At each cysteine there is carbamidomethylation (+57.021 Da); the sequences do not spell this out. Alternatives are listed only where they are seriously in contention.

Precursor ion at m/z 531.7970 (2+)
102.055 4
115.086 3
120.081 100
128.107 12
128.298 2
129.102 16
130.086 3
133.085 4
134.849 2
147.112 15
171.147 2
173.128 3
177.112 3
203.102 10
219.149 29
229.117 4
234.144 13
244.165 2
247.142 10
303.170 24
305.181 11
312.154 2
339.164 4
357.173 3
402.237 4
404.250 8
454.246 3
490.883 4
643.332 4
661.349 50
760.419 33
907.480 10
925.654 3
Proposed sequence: [Acetyl]-LFVEQVASK [99%]
PTMs: acetylation on the N-terminus; Protein's organism: Homo sapiens; Precursor neutral mass: 1061.579 Da; Order not fixed by the main ion series: E4-Q5
Peaks accounted for: 120.081 immonium F | 661.349 y6 | 760.419 y7 | 219.149 FV-CO internal | 303.170 b2 | 129.102 y1-H2O | 147.112 y1 | 234.144 y2 | 128.107 a1 | 305.181 y3 | 907.480 y8 | 247.142 FV internal | 404.250 y4 | 102.055 immonium E | 229.117 VE internal | 339.164 VEQ-H2O internal | 402.237 b3 | 130.086 y1-NH3 | 357.173 VEQ internal | 454.246 y8 2+

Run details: The material is from Homo sapiens. The sample: material: colorectal tissue, microdissected cells (FFPE); clinical group: adenoma. Fragmentation method: HCD.